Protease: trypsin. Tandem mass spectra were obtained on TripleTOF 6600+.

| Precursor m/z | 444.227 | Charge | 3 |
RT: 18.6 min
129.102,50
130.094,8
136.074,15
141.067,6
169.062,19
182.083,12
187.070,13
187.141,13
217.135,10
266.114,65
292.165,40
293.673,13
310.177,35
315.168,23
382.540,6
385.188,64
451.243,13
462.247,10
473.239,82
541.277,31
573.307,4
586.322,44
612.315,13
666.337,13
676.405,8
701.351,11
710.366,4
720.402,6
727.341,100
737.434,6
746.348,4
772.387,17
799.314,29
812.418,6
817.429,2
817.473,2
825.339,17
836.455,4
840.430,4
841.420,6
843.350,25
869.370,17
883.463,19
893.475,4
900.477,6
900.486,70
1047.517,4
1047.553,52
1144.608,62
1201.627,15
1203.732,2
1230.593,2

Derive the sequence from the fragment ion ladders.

The precursor is at m/z 444.227, its charge is 3+, and its neutral mass is 1329.659 Da.

y-ion ladder, read starting at the C-terminus, from H2O plus a proton (19.018):
y1 182.083: +163.065 = Y
y2 310.177: +128.094 = K
y3 473.239: +163.062 = Y
y4 586.322: +113.083 = L/I
y5 701.351: +115.029 = D
y6 772.387: +71.036 = A
y7 900.486: +128.099 = K
y8 1047.553: +147.067 = F
y9 1144.608: +97.055 = P
y10 1201.627: +57.019 = G
Interval from the last y ion to the full peptide (MH+): 129.04 = E

The peptide comes out as EGPFKADIYKY, calculated mass 1329.661 Da. These steps cannot tell L from I.

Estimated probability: 99%
Peak identities:
136.074: Imm-Y
169.062: b2-H2O
182.083: y1
187.070: b2
266.114: b3-H2O
292.165: y2-H2O
310.177: y2
315.168: internal KAD
473.239: y3
541.277: b5-H2O
586.322: y4
612.315: b6-H2O
701.351: y5
727.341: b7-H2O
772.387: y6
840.430: b8-H2O
841.420: b8-NH3
883.463: y7-NH3
900.486: y7
1047.553: y8
1144.608: y9
1201.627: y10